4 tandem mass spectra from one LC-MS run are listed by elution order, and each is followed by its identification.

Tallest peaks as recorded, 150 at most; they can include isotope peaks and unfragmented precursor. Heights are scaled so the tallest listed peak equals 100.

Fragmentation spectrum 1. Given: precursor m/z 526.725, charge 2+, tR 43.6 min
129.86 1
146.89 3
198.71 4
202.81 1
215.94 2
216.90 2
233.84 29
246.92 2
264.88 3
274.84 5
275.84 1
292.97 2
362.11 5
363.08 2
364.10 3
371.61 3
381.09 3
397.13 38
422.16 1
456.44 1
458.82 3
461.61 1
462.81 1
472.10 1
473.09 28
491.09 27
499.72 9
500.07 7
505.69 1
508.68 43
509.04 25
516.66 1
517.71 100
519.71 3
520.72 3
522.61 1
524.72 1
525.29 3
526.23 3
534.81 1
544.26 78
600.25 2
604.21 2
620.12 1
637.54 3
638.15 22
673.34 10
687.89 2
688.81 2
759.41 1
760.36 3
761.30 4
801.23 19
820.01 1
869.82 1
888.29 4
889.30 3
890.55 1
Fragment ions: 146.89 is y1+; 215.94 is y2-H2O+; 233.84 is y2+; 362.11 is b3-H2O+; 397.13 is y3+; 491.09 is b4-H2O+; 509.04 is b4+; 517.71 is p-H2O++; 544.26 is y4+; 638.15 is b5-H2O+; 673.34 is y5+; 760.36 is y6+; 801.23 is b6-H2O+; 888.29 is b7-H2O+; 889.30 is b7-H2O+ iso1
Plausible peptides:
1. EYSEFYSK (confidence 0.95)
Share of listed intensity explained: 69%

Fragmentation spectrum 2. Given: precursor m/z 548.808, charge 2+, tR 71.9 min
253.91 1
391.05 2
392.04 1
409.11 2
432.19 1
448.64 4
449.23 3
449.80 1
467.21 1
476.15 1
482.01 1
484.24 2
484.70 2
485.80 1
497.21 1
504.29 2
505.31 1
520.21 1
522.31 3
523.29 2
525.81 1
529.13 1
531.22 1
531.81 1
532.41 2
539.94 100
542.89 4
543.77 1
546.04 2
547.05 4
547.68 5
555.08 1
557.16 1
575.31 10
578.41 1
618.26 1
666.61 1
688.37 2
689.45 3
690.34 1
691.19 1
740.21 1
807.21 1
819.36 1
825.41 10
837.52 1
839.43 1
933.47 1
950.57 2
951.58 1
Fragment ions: 448.64 is y8++; 484.24 is y9++; 522.31 is b5+; 539.94 is p-H2O++; 575.31 is y5+; 688.37 is y6+; 825.41 is y7+
Plausible peptides:
1. EAAHLPAFLK (confidence 0.99)
Share of listed intensity explained: 70%

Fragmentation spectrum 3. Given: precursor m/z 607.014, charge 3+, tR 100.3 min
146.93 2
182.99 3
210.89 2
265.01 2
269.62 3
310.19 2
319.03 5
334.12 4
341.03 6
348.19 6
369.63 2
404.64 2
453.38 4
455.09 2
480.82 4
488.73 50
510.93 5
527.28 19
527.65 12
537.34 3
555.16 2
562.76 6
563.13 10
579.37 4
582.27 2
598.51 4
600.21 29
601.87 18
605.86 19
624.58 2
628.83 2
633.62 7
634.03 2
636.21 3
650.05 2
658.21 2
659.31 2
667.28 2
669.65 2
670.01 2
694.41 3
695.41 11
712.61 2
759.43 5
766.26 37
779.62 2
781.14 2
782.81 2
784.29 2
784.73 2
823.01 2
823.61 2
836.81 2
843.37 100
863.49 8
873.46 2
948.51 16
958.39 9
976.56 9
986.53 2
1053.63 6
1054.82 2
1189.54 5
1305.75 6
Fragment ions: 146.93 is y1+; 348.19 is b6++; 488.73 is b9++; 527.28 is y9++; 537.34 is b10++; 563.13 is y10++; 582.27 is b5+; 600.21 is y5-NH3+; 601.87 is b11++; 695.41 is b6+; 766.26 is b7+; 843.37 is y7+; 863.49 is b8+; 976.56 is b9+; 1053.63 is y9+; 1054.82 is y9+ iso1
Plausible peptides:
1. KKEPVIAPIPEIDLEK (confidence 0.98)
Share of listed intensity explained: 63%

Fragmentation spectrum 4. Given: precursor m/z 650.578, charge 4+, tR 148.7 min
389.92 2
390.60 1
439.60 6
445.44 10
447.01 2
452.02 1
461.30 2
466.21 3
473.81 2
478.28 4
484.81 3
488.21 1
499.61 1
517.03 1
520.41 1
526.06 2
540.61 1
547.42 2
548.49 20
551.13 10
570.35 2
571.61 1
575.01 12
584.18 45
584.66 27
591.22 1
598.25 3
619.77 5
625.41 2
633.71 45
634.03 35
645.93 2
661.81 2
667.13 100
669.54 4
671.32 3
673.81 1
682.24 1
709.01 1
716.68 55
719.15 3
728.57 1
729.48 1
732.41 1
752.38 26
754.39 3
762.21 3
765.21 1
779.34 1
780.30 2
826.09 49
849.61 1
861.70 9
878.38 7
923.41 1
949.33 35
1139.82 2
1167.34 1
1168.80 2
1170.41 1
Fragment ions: 445.44 is y13+++; 478.28 is y14+++; 548.49 is b10++; 551.13 is y16+++; 575.01 is y17+++; 584.18 is b11++; 633.71 is b12++; 667.13 is y13++; 716.68 is y14++; 752.38 is y15++; 762.21 is b7-NH3+; 826.09 is y16++; 861.70 is y17++; 878.38 is b8+; 949.33 is b9+
Plausible peptides:
1. KGDEDYAVAFAVPADAEGLIHVVGR (confidence 0.90)
Share of listed intensity explained: 75%

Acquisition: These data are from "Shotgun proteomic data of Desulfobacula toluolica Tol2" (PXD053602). Organism(s): Desulfobacula toluolica Tol2. The study compares proteomes of the sulfate-reducing bacterium Desulfobacula toluolica Tol2 grown on different organic substrates, as part of a comparative proteogenomic analysis of six Desulfobacteraceae members. Soluble proteins were analysed by gel-free shotgun proteomics for each substrate condition. Experimental condition: strain: Tol2; material: cells. The peptides result from digestion with trypsin. The experiment used Bruker Daltonics amaZon series as its mass spectrometer. Fragment masses are of low resolution, good to about 0.5 m/z.